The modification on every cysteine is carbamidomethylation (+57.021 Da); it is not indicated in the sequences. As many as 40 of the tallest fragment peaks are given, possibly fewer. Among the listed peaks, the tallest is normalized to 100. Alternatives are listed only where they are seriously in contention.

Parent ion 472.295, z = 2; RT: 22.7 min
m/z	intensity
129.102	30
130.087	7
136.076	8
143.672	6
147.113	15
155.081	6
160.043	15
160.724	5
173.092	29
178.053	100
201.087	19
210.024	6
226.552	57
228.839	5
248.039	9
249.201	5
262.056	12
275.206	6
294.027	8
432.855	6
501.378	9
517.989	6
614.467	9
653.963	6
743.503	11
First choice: AEEILIKK 0.99
Modifications: none
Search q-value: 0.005
Measured neutral mass: 942.575 Da
Specificity: one end was not made by the enzyme
Stretches of unproven order: A1-E2
Annotation: y1-18 (129.102), y1-17 (130.087), y1 (147.113), a2 (173.092), b2 (201.087), y2 (275.206), y4 (501.378), y5 (614.467), y6 (743.503)

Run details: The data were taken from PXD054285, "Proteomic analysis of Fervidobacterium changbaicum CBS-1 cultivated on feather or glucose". The material is from Fervidobacterium changbaicum. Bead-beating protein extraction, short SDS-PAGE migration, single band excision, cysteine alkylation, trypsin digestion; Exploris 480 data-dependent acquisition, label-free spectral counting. Sample conditions: strain: CBS-1; genome: CP026721. Digestion: trypsin. Instrument: Orbitrap Exploris 480.